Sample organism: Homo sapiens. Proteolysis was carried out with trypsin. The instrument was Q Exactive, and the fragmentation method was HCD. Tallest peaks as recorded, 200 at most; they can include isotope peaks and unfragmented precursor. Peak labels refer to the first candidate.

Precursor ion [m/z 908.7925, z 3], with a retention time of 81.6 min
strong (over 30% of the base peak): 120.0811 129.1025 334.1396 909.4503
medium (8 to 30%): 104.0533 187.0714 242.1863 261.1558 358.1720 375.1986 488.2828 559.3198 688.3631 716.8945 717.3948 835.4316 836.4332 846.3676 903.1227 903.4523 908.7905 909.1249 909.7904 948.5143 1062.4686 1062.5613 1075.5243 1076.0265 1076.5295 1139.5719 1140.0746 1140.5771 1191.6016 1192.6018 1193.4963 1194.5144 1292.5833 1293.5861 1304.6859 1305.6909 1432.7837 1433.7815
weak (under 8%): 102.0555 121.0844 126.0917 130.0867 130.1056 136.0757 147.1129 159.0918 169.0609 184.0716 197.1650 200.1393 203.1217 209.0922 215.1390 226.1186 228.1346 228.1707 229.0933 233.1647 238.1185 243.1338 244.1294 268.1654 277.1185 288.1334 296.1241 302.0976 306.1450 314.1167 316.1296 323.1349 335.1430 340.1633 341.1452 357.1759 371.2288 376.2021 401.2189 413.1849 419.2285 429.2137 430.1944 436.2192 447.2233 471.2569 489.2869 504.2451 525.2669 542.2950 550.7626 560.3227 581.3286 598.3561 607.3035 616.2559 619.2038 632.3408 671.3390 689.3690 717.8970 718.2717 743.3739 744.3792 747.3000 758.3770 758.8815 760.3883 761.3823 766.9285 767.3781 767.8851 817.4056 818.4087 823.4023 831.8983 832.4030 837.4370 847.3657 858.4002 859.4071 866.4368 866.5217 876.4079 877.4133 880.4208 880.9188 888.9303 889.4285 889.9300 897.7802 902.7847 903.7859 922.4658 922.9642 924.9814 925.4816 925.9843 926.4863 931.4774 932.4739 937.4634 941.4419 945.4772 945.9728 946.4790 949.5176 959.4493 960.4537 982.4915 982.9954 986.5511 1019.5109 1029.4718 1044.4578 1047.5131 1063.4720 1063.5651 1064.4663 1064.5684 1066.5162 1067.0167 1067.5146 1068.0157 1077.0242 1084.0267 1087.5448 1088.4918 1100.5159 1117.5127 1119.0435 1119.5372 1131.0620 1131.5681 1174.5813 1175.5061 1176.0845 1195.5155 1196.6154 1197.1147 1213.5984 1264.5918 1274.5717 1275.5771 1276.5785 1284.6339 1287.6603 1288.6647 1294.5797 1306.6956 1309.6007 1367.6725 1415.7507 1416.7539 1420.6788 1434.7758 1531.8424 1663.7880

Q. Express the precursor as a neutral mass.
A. Using (m/z − 1.00728) × 3, the mass is 2723.356 Da.

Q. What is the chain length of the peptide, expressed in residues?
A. Peptide length = 24 residues.

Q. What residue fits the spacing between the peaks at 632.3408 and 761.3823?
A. The observed gap, 129.0415, agrees with the residue mass of glutamate (E), 129.0426.

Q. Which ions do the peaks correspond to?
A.
147.1129 → y1
261.1558 → y2
375.1986 → y3
488.2828 → y4
559.3198 → y5
688.3631 → y6
835.4316 → y7
948.5143 → y8
1062.5613 → y9
1191.6016 → y10
1304.6859 → y11
1432.7837 → y12
716.8945 → y12 2+
1531.8424 → y13
924.9814 → y16 2+
982.4915 → y17 2+
1075.5243 → y19 2+
1139.5719 → y20 2+
187.0714 → b2
334.1396 → b3
447.2233 → b4
632.3408 → b6
761.3823 → b7
876.4079 → b8
1062.4686 → b10
1292.5833 → b12
1420.6788 → b13
767.3781 → b14 2+
831.8983 → b15 2+
888.9303 → b16 2+
945.4772 → b17 2+
1119.0435 → b20 2+
129.1025 → y1-H2O
130.0867 → y1-NH3
244.1294 → y2-NH3
358.1720 → y3-NH3
471.2569 → y4-NH3
542.2950 → y5-NH3
671.3390 → y6-NH3
818.4087 → y7-NH3
1174.5813 → y10-NH3
1287.6603 → y11-NH3
1415.7507 → y12-NH3
1066.5162 → y19-H2O 2+
1067.0167 → y19-NH3 2+
1131.0620 → y20-NH3 2+
169.0609 → b2-H2O
316.1296 → b3-H2O
429.2137 → b4-H2O
743.3739 → b7-H2O
858.4002 → b8-H2O
430.1944 → b8-NH3 2+
1044.4578 → b10-H2O
1175.5061 → b11-H2O
1274.5717 → b12-H2O
758.3770 → b14-H2O 2+
880.4208 → b16-NH3 2+
102.0555 → a1
306.1450 → a3
419.2285 → a4
1264.5918 → a12
902.7847 → precursor-H2O 3+
903.1227 → precursor-NH3 3+
908.7905 → precursor 3+
200.1393 → int NL-CO
215.1390 → int LE-CO
228.1346 → int NL
228.1707 → int VK
229.0933 → int NN
242.1863 → int LK
243.1338 → int LE
277.1185 → int FE
302.0976 → int GED
357.1759 → int LEN
371.2288 → int KLE
504.2451 → int ENLF
104.0533 → imm M
120.0811 → imm F
121.0844 → imm F isotope
130.1056 → y1-H2O isotope
335.1430 → b3 isotope
376.2021 → y3 isotope
489.2869 → y4 isotope
560.3227 → y5 isotope
689.3690 → y6 isotope
717.3948 → y12 2+ isotope
717.8970 → y12 2+ 2nd isotope
744.3792 → b7-H2O isotope
758.8815 → b14-H2O 2+ isotope
767.8851 → b14 2+ isotope
832.4030 → b15 2+ isotope
836.4332 → y7 isotope
837.4370 → y7 2nd isotope
859.4071 → b8-H2O isotope
877.4133 → b8 isotope
880.9188 → b16-NH3 2+ isotope
889.4285 → b16 2+ isotope
889.9300 → b16 2+ 2nd isotope
903.4523 → precursor-NH3 3+ isotope
903.7859 → precursor-NH3 3+ 2nd isotope
909.1249 → precursor 3+ isotope
925.4816 → y16 2+ isotope
925.9843 → y16 2+ 2nd isotope
926.4863 → y16 2+ 3rd isotope
945.9728 → b17 2+ isotope
946.4790 → b17 2+ 2nd isotope
949.5176 → y8 isotope
982.9954 → y17 2+ isotope
1063.4720 → b10 isotope
1063.5651 → y9 isotope
1064.4663 → b10 2nd isotope
1064.5684 → y9 2nd isotope
1067.5146 → y19-NH3 2+ isotope
1068.0157 → y19-NH3 2+ 2nd isotope
1076.0265 → y19 2+ isotope
1076.5295 → y19 2+ 2nd isotope
1077.0242 → y19 2+ 3rd isotope
1119.5372 → b20 2+ isotope
1131.5681 → y20-NH3 2+ isotope
1140.0746 → y20 2+ isotope
1140.5771 → y20 2+ 2nd isotope
1192.6018 → y10 isotope
1275.5771 → b12-H2O isotope
1276.5785 → b12-H2O 2nd isotope
1288.6647 → y11-NH3 isotope
1293.5861 → b12 isotope
1294.5797 → b12 2nd isotope
1305.6909 → y11 isotope
1306.6956 → y11 2nd isotope
1416.7539 → y12-NH3 isotope
1433.7815 → y12 isotope
1434.7758 → y12 2nd isotope

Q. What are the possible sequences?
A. {"EGFLKGEDGEMVKLENLFEALNNK": "99%"}

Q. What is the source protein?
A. Caspase-14 (CASP14, P31944), residues 92 to 115.